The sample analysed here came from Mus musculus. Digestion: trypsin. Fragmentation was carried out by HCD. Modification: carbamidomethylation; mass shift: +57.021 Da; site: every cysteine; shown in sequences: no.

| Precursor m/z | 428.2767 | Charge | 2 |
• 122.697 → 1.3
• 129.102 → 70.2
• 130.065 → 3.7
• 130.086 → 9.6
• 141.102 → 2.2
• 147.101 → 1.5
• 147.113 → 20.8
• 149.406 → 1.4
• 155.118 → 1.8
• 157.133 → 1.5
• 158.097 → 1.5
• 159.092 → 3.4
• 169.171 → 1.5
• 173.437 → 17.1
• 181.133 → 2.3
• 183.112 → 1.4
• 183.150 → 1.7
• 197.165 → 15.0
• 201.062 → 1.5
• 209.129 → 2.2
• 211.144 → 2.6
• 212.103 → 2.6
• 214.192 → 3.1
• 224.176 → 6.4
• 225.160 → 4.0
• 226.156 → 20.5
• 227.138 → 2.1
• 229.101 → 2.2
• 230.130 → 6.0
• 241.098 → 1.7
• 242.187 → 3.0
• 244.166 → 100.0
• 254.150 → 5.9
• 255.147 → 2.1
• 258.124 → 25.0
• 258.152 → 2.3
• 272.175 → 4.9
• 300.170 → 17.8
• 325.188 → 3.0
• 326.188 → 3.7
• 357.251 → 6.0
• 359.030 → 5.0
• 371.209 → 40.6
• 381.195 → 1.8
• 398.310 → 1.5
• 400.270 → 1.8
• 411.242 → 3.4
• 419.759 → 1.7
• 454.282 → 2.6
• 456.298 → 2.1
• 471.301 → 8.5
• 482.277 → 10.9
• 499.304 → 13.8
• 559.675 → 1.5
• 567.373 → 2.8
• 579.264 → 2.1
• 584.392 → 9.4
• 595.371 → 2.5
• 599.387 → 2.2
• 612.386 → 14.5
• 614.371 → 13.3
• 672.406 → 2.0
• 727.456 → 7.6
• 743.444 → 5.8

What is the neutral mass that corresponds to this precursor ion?
The value is 854.539 Da, the product of (m/z − 1.00728) and 2.

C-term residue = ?
K, that is, lysine.

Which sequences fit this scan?
KLWAIPK
Confidence: near certain
Other candidates: none

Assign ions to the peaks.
{"y_1-H2O": 129.102, "y_1-NH3": 130.086, "y_1": 147.113, "immonium W": 159.092, "internal-IP-CO": 183.150, "internal-IP": 211.144, "a_2": 214.192, "b_2-H2O": 224.176, "b_2-NH3": 225.160, "y_2-H2O": 226.156, "y_2-NH3": 227.138, "internal-WA-CO": 230.130, "b_2": 242.187, "y_2": 244.166, "internal-WA": 258.124, "internal-LW-CO": 272.175, "internal-LW": 300.170, "y_3": 357.251, "internal-LWA": 371.209, "a_3": 400.270, "b_3-NH3": 411.242, "b_4-NH3": 482.277, "b_4": 499.304, "a_5": 584.392, "b_5": 612.386, "y_5": 614.371, "y_6": 727.456}

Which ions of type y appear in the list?
y1, y2, y3, y5 and y6.